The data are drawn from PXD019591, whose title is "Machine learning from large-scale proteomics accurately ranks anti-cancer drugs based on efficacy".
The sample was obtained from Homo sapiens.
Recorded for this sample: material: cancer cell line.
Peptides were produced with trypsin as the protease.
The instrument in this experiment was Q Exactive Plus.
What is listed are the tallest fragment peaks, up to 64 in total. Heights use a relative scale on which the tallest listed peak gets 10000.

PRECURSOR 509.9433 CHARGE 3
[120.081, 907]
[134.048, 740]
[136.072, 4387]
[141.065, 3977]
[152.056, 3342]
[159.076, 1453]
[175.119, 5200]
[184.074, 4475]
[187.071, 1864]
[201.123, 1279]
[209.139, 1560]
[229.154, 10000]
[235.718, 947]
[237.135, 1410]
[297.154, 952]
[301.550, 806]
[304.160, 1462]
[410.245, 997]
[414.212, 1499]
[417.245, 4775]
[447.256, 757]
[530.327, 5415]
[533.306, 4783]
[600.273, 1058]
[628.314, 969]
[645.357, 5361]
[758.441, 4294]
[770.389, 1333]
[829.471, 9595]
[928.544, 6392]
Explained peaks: y1 +R = 175.119; y2 +E = 304.160; y3 +L = 417.245; y4 +L = 530.327; y5 +D = 645.357; y6 +L = 758.441; y7 +A = 829.471; y8 +V = 928.544; y9^2+ +H = 533.306; b2 +AD = 187.071; b5 +YLH = 600.273; b7 +VA = 770.389; a2 = 159.076; internal-HV-CO = 209.139; internal-HV = 237.135; internal-YLH = 414.212
Best hit: ADYLHVALDLLER [99%]
Mods: none
Formula: C69H110N18O21
Calculated monoisotopic mass: 1526.8093 Da
Intensity explained: 62%
Bond coverage: 10 of 12
Source protein: Myeloperoxidase (MPO, P05164)
Position in protein: 116-128
Peptide ends: one end was not made by the enzyme
Order taken from the database: A1-D2, Y3-L4